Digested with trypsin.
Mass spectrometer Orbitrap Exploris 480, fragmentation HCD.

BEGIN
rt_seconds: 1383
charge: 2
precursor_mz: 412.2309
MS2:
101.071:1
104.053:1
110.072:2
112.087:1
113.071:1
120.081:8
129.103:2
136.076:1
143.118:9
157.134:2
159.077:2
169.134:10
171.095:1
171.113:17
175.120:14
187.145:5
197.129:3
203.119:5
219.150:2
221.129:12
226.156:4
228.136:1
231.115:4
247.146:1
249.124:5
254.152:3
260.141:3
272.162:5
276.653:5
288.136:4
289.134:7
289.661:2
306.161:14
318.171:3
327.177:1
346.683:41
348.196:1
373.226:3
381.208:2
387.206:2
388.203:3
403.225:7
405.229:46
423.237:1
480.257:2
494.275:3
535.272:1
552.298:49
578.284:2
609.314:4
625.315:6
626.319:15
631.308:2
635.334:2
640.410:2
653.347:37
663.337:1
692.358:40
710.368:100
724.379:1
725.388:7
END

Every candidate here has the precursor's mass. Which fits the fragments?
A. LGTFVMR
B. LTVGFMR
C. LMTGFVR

A. Matches (b and y ions) = 10 for A, 4 for B and 2 for C.

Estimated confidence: 99%
Peak identities: 104.053 [imm. M]; 112.087 [imm. R-NH3]; 120.081 [imm. F]; 143.118 [a2]; 159.077 [int GT]; 171.113 [b2]; 175.120 [y1]; 219.150 [int FV-CO]; 221.129 [int TF-CO]; 231.115 [int TF-H2O]; 247.146 [int FV]; 249.124 [int TF]; 254.152 [b3-H2O]; 272.162 [b3]; 276.653 [y4^2]; 289.134 [y2-NH3]; 306.161 [y2]; 318.171 [y5-H2O^2]; 327.177 [y5^2]; 346.683 [y6-H2O^2]; 388.203 [y3-NH3]; 403.225 [precursor-H2O^2]; 405.229 [y3]; 535.272 [y4-NH3]; 552.298 [y4]; 635.334 [y5-H2O]; 653.347 [y5]; 692.358 [y6-H2O]; 710.368 [y6]